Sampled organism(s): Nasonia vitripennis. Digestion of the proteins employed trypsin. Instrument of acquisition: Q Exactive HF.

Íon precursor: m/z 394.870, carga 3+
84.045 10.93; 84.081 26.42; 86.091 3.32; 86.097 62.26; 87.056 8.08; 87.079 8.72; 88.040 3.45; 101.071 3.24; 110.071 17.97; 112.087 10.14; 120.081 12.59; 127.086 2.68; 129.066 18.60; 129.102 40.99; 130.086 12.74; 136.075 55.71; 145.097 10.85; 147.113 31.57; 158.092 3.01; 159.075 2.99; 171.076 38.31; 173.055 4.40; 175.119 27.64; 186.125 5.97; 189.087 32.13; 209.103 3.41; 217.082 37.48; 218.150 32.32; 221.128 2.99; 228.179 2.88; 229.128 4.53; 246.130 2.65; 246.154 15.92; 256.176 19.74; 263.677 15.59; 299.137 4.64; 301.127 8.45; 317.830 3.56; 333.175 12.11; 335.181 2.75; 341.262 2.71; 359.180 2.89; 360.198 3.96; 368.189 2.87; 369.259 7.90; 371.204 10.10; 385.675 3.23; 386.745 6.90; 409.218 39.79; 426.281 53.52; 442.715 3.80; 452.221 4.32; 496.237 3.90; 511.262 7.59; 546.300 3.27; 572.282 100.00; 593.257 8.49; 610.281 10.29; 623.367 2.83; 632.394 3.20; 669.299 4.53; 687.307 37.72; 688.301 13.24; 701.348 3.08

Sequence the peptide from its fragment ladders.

Charge 3+ and m/z 394.870 put the neutral mass of the precursor at 1181.588 Da.

y ions read from the C-terminal end; the starting point is water plus a proton (19.018):
y1 147.113: +128.095 = K
y2 218.150: +71.037 = A
y3 333.175: +115.025 = D
y4 496.237: +163.062 = Y
y5 610.281: +114.044 = N
Delta mass, final y ion to intact peptide (MH+): 572.31 = an unresolved gap

From the N-terminus, the b series, with one proton (1.007) as its origin:
b2 256.176: +255.169 = a gap, perhaps R + V
b3 369.259: +113.083 = L/I
b4 426.281: +57.022 = G

The complement of y 610.281 lies 147.04 from b 426.281: M(+15.99)

Result: {255.169}LGM[Oxidation]NYDAK, incomplete where a mass is shown. L is written for L/I.

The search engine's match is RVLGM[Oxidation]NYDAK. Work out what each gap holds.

RV accounts for the 255.169 gap (calc. 255.170).
Its calculated mass is 1181.586 Da, and the precursor gives 1181.588.

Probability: 0.99
Fragment assignments:
m/z 147.113: y1 +K
m/z 218.150: y2 +A
m/z 333.175: y3 +D
m/z 496.237: y4 +Y
m/z 610.281: y5 +N
m/z 256.176: b2 +RV
m/z 369.259: b3 +L
m/z 426.281: b4 +G
m/z 129.102: y1-H2O
m/z 130.086: y1-NH3
m/z 593.257: y5-NH3
m/z 120.081: b2-NH3++
m/z 335.181: b6-H2O++
m/z 228.179: a2
m/z 341.262: a3
m/z 84.081: immonium K-NH3
m/z 86.097: immonium L/I
m/z 87.056: immonium N
m/z 88.040: immonium D
m/z 112.087: immonium R-NH3
m/z 136.075: immonium Y